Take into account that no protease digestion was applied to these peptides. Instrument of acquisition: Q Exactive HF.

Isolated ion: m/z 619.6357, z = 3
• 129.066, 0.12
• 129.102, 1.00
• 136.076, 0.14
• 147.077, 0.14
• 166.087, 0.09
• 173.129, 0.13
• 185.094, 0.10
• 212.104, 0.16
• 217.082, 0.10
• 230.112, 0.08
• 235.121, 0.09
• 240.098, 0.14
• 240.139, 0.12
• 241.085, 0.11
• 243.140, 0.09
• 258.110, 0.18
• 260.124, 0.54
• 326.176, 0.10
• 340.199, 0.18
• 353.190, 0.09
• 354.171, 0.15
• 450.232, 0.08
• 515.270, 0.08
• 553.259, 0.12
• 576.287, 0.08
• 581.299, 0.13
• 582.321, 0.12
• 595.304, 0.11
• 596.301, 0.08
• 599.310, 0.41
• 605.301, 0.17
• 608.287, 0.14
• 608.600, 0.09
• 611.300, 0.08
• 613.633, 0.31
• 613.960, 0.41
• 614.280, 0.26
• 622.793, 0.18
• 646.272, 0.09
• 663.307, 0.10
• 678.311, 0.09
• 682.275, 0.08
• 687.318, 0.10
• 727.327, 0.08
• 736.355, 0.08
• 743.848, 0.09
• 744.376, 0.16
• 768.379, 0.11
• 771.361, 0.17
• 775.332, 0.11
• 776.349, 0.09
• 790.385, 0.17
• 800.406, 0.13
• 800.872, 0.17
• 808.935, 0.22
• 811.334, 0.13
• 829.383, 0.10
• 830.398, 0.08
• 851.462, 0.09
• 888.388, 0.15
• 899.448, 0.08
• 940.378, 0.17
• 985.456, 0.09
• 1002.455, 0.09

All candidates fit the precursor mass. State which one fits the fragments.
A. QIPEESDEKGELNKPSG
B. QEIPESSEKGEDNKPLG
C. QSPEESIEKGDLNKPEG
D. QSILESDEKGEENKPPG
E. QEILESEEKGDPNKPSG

The answer is QEILESEEKGDPNKPSG, option E. The b and y ions that match come to 3 for A, 4 for B, 1 for C, 0 for D and 12 for E.

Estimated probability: 99%
Peak assignments:
185.094: int(PS)
212.104: int(PN)
217.082: int(ES)
230.112: a2
240.098: b2-H2O
241.085: b2-NH3
258.110: b2
260.124: y3
340.199: int(PNK)
354.171: b3-NH3
450.232: y9++
581.299: y6-H2O
595.304: b5-H2O
596.301: b5-NH3
599.310: y6
613.633: prec-H2O+++
613.960: prec-NH3+++
614.280: y12-NH3++
622.793: y12++
678.311: b12++
687.318: y13++
743.848: y14++
771.361: y8
790.385: b14-H2O++
800.406: y15++
829.383: b7
899.448: y9